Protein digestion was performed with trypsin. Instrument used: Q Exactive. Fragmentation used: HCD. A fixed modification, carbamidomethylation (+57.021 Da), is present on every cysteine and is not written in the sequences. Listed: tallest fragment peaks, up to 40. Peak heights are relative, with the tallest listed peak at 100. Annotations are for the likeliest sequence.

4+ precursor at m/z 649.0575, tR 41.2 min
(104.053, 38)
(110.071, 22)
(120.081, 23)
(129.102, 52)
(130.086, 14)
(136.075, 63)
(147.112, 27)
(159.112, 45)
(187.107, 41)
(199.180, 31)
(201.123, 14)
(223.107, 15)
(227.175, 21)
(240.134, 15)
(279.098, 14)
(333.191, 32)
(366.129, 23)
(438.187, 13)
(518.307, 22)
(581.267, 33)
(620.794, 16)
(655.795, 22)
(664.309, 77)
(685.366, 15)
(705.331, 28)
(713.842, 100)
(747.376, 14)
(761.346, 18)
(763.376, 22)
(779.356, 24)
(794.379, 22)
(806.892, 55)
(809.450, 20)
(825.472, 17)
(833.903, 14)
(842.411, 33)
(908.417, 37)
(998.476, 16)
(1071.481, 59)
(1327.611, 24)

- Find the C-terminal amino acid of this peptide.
  Lysine, symbol K.

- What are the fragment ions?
  m/z 104.053: imm(M)
m/z 110.071: imm(H)
m/z 129.102: y_1-H2O
m/z 130.086: y_1-NH3
m/z 136.075: imm(Y)
m/z 147.112: y_1
m/z 159.112: a_2
m/z 187.107: b_2
m/z 279.098: internal-YD
m/z 333.191: y_2
m/z 366.129: internal-SYD
m/z 518.307: y_4
m/z 620.794: y_10^2
m/z 655.795: y_11-NH3^2
m/z 664.309: y_11^2
m/z 705.331: y_12-NH3^2
m/z 713.842: y_12^2
m/z 747.376: y_6
m/z 761.346: b_8-H2O
m/z 763.376: y_13^2
m/z 779.356: b_8
m/z 806.892: y_14^2
m/z 833.903: y_15-NH3^2
m/z 842.411: y_15^2
m/z 998.476: y_8
m/z 1327.611: y_11

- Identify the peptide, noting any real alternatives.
  VSYDLGSGMASVVSNQNHNDGKWK
Confidence in the match: 0.99
Could also be: none in contention

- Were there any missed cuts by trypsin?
  1; cleavage was missed after K22.

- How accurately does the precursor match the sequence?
  The error is -0.7 ppm relative to the theoretical m/z of 649.0580.

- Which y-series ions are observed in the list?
  y1, y2, y4, y6, y8, y10, y11, y12, y13, y14 and y15.